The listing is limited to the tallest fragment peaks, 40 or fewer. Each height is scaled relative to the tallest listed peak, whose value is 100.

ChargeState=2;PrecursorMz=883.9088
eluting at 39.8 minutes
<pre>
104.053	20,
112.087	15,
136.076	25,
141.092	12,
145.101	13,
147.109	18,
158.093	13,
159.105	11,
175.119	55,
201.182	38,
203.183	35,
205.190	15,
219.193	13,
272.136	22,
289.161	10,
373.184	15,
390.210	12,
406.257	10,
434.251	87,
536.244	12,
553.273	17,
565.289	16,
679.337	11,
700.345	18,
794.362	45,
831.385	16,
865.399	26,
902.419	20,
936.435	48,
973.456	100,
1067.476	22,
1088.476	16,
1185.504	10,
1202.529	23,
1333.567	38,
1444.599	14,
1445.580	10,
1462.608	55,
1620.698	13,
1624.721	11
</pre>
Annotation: 175.119 -> y1 +R | 289.161 -> y2 +N | 390.210 -> y3 +T | 553.273 -> y4 +Y | 700.345 -> y5 +F | 831.385 -> y6 +M | 902.419 -> y7 +A | 973.456 -> y8 +A | 1088.476 -> y9 +D | 1202.529 -> y10 +N | 1333.567 -> y11 +M | 434.251 -> b1 +[iTRAQ8plex]-E | 565.289 -> b2 +M | 679.337 -> b3 +N | 794.362 -> b4 +D | 865.399 -> b5 +A | 936.435 -> b6 +A | 1067.476 -> b7 +M | 158.093 -> y1-17 | 272.136 -> y2-17 | 373.184 -> y3-17 | 536.244 -> y4-17 | 1185.504 -> y10-17 | 406.257 -> a1 | 104.053 -> M immonium | 112.087 -> R-17 immonium | 136.076 -> Y immonium
Candidate sequences:
1) [iTRAQ8plex]-EMNDAAMFYTNR, high
Modified residues: an iTRAQ 8-plex tag on the N-terminus; Molecular formula: C68[13C]7H115N20[15N]O24S2; Monoisotopic mass: 1765.8070 Da; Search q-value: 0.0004; Neutral mass: 1765.803 Da

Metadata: In terms of species, the sample is from Capra hircus. Sample details: strain: Anhui white goat; material: ovary; itraq mix: prepubertal and pubertal ovaries. Digestion enzyme: trypsin. Acquired on Q Exactive HF.